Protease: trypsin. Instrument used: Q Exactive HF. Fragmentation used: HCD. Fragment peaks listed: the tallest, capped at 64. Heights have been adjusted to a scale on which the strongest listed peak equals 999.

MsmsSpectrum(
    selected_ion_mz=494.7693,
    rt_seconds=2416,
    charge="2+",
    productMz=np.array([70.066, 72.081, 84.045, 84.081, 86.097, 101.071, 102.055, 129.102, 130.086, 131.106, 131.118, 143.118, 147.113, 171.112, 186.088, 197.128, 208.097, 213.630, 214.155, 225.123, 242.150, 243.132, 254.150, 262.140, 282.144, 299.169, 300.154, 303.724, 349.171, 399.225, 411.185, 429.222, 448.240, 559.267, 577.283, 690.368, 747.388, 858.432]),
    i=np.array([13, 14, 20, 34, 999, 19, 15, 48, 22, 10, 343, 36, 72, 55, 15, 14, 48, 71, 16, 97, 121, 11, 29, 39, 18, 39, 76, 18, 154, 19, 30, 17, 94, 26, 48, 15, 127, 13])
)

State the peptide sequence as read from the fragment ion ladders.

The 2+ precursor at m/z 494.7693 corresponds to a neutral mass of 987.524 Da.

y series, read from the C-terminus, starting from water plus a proton (19.018):
y1 147.113: +128.095 = K
y2 262.140: +115.027 = D
y3 349.171: +87.031 = S
y4 448.240: +99.069 = V
y5 577.283: +129.043 = E
y6 690.368: +113.085 = L/I
y7 747.388: +57.020 = G
Remainder from the last y ion to MH+: 241.14 = a gap, perhaps L/I + Q

For the b series, read from the N-terminus and start from a proton (1.007):
b2 242.150: +241.143 = a gap, perhaps L/I + Q
b3 299.169: +57.019 = G

Together the steps give <241.143>GLEVSDK, with each open stretch written as its mass. L is written for L/I.

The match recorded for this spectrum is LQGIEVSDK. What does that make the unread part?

The gap of 241.143 is LQ, calculated 241.143.
Total: 987.524 Da calculated, 987.524 Da from the precursor.

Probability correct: 0.99
Matched peaks:
86.097,L/I immonium
349.171,y3
747.388,y7
242.150,b2
225.123,b2-NH3
448.240,y4
300.154,internal GIE
147.113,y1
171.112,internal GI
577.283,y5
129.102,y1-H2O
262.140,y2
299.169,b3
143.118,internal GI-CO
84.081,K-NH3 immonium
559.267,y5-H2O
130.086,y1-NH3
84.045,E-H2O immonium
399.225,internal GIEV
101.071,Q immonium
282.144,b3-NH3
429.222,y8-H2O^2+
214.155,a2
690.368,y6
102.055,E immonium
186.088,internal QG
72.081,V immonium
243.132,internal IE